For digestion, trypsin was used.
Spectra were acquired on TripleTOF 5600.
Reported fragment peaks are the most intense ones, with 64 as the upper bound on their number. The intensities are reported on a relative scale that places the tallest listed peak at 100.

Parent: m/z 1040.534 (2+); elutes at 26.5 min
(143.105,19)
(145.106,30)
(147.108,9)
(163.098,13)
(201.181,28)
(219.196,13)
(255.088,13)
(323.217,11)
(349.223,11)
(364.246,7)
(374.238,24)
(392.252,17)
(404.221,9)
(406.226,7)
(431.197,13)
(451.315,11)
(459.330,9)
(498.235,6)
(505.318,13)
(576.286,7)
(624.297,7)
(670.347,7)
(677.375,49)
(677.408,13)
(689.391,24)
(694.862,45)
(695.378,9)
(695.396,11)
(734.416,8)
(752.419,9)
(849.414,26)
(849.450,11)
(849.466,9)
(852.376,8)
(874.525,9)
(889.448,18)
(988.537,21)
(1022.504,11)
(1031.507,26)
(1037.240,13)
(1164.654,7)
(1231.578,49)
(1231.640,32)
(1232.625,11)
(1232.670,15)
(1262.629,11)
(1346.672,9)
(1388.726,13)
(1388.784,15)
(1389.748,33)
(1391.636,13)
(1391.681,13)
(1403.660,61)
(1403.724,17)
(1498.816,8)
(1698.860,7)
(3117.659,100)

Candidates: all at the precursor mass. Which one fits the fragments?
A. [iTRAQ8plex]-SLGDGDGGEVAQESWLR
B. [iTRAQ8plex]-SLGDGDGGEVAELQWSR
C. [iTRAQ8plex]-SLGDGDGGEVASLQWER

B - [iTRAQ8plex]-SLGDGDGGEVAELQWSR. b and y ion matches: 7 for A, 9 for B and 7 for C.

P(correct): 99%
Identified fragments:
364.25	a1
392.25	b1
431.20	y3-NH3
576.29	y4
677.38	b4
849.41	b6
889.45	y7
988.54	y8
1031.51	prec-H2O^2
1262.63	b11
1391.68	b12
1403.66	y13